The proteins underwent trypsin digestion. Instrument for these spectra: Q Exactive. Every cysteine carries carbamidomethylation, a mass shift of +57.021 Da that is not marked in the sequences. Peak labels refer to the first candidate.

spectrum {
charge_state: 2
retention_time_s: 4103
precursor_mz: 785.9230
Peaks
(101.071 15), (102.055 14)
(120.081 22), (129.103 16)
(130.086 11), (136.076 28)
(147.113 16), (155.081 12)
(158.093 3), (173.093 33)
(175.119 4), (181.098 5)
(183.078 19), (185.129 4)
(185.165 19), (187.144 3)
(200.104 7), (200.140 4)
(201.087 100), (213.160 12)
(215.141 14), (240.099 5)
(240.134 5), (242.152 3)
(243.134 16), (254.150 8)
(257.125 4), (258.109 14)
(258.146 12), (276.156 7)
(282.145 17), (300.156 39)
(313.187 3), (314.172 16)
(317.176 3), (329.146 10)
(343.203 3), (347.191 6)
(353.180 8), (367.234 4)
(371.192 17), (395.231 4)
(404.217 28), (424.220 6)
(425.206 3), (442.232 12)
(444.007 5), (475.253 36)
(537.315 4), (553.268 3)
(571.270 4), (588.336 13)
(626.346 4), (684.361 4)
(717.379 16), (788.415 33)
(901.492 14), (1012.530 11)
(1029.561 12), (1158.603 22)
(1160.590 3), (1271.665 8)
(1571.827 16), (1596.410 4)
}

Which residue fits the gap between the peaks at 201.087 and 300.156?
The difference is 99.069, which corresponds to valine (V), residue mass 99.068.

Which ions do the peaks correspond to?
- y1, 147.113
- y2, 276.156
- y3, 347.191
- y4, 404.217
- y5, 475.253
- y6, 588.336
- y7, 717.379
- y8, 788.415
- y9, 901.492
- y10, 1029.561
- y11, 1158.603
- b2, 201.087
- b3, 300.156
- y1-H2O, 129.103
- y1-NH3, 130.086
- y2-H2O, 258.146
- y10-NH3, 1012.530
- b2-H2O, 183.078
- b3-H2O, 282.145
- b4-H2O, 395.231
- a1, 102.055
- a2, 173.093
- internal LA, 185.129
- internal VI-CO, 185.165
- internal AGA, 200.104
- internal VI, 213.160
- internal IE-CO, 215.141
- internal EQ-H2O, 240.099
- internal QL, 242.152
- internal IE, 243.134
- internal EQ, 258.109
- internal QLA, 313.187
- internal LAE, 314.172
- internal AGAE, 329.146
- internal IEQ-H2O, 353.180
- internal IEQ, 371.192
- internal EQLA, 442.232
- Imm-Q, 101.071

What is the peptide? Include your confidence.
EAVIEQLAEIAGAEK
Estimated probability: 0.99

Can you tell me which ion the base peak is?
Ion b2 is the peak at m/z 201.087: the first 2 residues (EA), charge 1+.